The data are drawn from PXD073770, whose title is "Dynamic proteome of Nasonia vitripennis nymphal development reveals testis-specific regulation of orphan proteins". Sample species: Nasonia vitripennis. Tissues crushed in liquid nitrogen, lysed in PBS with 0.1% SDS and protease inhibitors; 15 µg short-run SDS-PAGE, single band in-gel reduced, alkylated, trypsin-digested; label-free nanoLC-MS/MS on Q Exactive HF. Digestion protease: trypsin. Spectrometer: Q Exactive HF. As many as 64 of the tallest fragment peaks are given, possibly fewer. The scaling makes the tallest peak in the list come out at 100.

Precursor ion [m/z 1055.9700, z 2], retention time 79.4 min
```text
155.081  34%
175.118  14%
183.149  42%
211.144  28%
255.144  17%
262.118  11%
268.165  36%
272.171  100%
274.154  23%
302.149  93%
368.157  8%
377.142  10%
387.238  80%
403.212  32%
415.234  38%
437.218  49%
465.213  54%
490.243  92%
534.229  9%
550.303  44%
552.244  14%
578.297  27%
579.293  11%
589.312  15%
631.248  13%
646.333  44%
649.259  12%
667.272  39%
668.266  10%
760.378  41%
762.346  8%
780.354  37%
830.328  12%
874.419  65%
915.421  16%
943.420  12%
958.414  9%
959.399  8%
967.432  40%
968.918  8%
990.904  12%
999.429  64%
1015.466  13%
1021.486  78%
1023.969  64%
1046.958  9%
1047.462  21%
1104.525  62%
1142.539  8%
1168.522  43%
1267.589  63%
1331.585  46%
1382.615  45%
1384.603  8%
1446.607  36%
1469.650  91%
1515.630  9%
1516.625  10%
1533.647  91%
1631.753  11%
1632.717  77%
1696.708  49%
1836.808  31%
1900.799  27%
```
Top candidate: LPGFYSDYM(ox)FNNGVSMPR (prob. 99%)
Elemental formula: C95H135N23O28S2
Bonds covered: 17 of 17
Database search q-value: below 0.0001
Protein match: Uncharacterized protein (A0A7M7TCF4)
Location: 312-329
Residues whose order the peaks leave open: none
What each peak is: {"y1 +R": 175.12, "y2 +P": 272.17, "y3 +M": 403.21, "y4 +S": 490.24, "y5 +V": 589.31, "y6 +G": 646.33, "y7 +N": 760.38, "y8 +N": 874.42, "y9 +F": 1021.49, "y10 +M(ox)": 1168.52, "y11 +Y": 1331.59, "y12 +D": 1446.61, "y13 +S": 1533.65, "y14 +Y": 1696.71, "y16 +GF": 1900.80, "y17++ +P": 999.43, "b2 +LP": 211.14, "b3 +G": 268.17, "b4 +F": 415.23, "b5 +Y": 578.30, "b7 +SD": 780.35, "b8 +Y": 943.42, "y2-NH3": 255.14, "y10-CH4SO": 1104.53, "y11-CH4SO": 1267.59, "y12-CH4SO": 1382.62, "y13-CH4SO": 1469.65, "y13-H2O": 1515.63, "y13-NH3": 1516.63, "y14-CH4SO": 1632.72, "y16-CH4SO": 1836.81, "y17-CH4SO++": 967.43, "b7-H2O": 762.35, "a2": 183.15, "a4": 387.24, "a5": 550.30, "a8": 915.42, "precursor-CH4SO++": 1023.97, "precursor-H2O++": 1046.96, "precursor-NH3++": 1047.46, "internal PG": 155.08, "internal FN": 262.12, "internal PGF": 302.15, "internal PGFY": 465.21, "internal PGFYS": 552.24, "internal PGFYSD": 667.27}